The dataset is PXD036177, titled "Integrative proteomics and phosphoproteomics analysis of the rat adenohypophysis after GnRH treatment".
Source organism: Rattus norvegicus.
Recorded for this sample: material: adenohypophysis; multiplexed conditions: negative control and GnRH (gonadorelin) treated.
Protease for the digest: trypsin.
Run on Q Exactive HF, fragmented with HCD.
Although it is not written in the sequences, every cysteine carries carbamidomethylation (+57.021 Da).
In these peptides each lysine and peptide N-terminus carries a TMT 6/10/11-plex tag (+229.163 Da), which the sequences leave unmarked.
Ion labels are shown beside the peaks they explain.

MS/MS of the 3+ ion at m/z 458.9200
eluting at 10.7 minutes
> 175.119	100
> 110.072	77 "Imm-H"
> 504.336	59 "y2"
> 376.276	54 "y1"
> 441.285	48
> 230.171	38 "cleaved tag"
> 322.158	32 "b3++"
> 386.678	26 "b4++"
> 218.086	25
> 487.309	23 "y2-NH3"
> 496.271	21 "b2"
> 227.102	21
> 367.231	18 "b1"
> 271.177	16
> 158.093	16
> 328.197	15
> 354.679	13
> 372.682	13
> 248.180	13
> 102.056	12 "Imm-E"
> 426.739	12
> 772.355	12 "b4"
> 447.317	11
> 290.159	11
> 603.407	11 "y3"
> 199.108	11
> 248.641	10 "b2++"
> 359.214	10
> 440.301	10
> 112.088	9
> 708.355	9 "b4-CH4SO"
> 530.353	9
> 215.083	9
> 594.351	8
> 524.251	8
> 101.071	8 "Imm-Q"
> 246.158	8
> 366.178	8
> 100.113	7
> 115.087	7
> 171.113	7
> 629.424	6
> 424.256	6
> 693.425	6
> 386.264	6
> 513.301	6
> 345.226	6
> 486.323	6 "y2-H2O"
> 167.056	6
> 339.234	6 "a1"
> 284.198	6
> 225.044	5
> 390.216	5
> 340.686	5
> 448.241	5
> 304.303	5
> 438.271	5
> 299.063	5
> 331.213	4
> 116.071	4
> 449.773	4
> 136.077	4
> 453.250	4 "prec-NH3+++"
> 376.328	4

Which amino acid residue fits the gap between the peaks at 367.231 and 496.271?
The interval measures 129.040 and matches glutamate (E), residue mass 129.043.

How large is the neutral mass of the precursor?
First m/z − 1.00728, then × 3: 1373.738 Da.

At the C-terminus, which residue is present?
K, that is, lysine.

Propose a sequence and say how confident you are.
HEM[Oxidation]EVQK (confident, 99%)